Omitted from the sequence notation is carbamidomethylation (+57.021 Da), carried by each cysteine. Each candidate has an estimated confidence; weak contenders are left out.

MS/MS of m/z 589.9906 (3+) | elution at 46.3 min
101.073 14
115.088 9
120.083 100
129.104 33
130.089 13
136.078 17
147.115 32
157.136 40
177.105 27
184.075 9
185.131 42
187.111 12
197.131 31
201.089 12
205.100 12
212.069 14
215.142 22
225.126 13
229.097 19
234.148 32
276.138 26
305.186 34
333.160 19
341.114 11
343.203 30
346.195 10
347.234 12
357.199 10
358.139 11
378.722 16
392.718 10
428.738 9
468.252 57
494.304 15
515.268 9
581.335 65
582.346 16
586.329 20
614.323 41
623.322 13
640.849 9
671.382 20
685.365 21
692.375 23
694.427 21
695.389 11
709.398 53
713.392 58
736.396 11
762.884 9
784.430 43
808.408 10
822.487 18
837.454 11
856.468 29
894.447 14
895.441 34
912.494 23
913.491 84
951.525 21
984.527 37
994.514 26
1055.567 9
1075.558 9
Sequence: LGKAEDVAAGFQIYASK (prob. 99%)
Mods: none; Elemental formula: C80H126N20O25; Precursor mass error: +16.8 ppm; Intensity explained: 62%; Cleavages seen: 11 of 16; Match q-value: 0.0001; Source protein: ATP synthase gamma chain (atpG, A0AAW8R6J2); Organism: Carnobacterium divergens; Observed mass: 1766.950 Da
Assignments: 120.083 imm F, 913.491 y8, 581.335 y5, 713.392 b7, 468.252 y4, 709.398 y6, 784.430 b8, 614.323 b6, 984.527 y9, 305.186 y3, 129.104 y1-18, 234.148 y2, 147.115 y1, 856.468 y7, 177.105 internal-GF-28, 276.138 internal-FQ, 912.494 b10, 692.375 y6-17, 586.329 a6, 333.160 internal-GFQ, 136.078 imm Y, 101.073 imm Q, 130.089 y1-17, 205.100 internal-GF, 201.089 internal-AE, 837.454 b9-18, 392.718 b8^2, 357.199 b7^2, 346.195 y6-18^2, 1055.567 y10, 428.738 y7^2
Apparently also in the isolation window: NNEQSLFSIK, 2+, precursor 590.31. Ions: 229.097 b2, 347.234 y3, 358.139 b3, 494.304 y4, 694.427 y6, 822.487 y7, 951.525 y8

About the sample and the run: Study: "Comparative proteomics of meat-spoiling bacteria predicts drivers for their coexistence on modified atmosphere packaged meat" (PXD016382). Conditions of this sample: material: bacterial cells; medium: meat simulation medium; time: exponential growth phase. The proteins were cleaved with trypsin. MS instrument: Q Exactive HF-X | fragmentation: HCD.